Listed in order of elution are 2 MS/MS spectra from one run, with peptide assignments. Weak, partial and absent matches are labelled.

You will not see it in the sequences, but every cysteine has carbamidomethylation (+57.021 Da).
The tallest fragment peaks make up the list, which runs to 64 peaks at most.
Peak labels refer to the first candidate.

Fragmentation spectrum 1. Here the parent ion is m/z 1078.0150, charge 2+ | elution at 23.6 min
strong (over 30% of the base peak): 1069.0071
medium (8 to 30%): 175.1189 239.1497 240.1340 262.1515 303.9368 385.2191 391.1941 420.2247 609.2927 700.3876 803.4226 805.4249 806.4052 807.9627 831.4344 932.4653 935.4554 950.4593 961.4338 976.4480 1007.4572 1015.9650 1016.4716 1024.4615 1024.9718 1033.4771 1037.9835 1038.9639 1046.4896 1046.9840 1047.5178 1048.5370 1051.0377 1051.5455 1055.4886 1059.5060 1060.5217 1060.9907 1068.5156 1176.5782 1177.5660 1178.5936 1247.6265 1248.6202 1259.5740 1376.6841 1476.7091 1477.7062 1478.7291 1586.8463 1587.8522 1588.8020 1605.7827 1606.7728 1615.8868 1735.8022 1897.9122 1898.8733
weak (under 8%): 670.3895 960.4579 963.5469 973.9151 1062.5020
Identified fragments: [(175.1189, "y1"), (262.1515, "y2"), (391.1941, "y3"), (806.4052, "y7"), (935.4554, "y8"), (1048.5370, "y9"), (1177.5660, "y10"), (1248.6202, "y11"), (1376.6841, "y12"), (1477.7062, "y13"), (1606.7728, "y14"), (1735.8022, "y15"), (1898.8733, "y16"), (420.2247, "b3"), (239.1497, "b2-H2O"), (240.1340, "b2-NH3"), (960.4579, "b8-H2O"), (961.4338, "b8-NH3"), (1069.0071, "p-H2O++")]
Match: QKYEETQAELEASQ[+0.9840]KESR, 95%
Matched intensity: 37%

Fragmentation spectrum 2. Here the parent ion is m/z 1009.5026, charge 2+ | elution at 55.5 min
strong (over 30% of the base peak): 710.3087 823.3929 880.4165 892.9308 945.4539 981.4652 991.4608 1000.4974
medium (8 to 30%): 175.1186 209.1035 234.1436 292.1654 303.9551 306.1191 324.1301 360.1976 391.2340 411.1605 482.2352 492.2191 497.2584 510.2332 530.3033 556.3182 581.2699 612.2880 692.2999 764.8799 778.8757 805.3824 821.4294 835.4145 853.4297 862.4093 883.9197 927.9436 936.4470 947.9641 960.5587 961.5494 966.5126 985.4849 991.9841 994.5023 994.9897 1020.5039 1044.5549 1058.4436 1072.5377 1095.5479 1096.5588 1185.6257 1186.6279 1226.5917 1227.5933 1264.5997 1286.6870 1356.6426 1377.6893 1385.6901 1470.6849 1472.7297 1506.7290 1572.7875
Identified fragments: none made
Match: unassigned

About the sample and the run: Sample: Mus musculus. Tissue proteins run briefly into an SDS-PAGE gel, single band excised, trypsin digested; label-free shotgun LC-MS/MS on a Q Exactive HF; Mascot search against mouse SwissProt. Cleaved with trypsin. The fragmentation method was HCD, and the measurements were made on Q Exactive HF.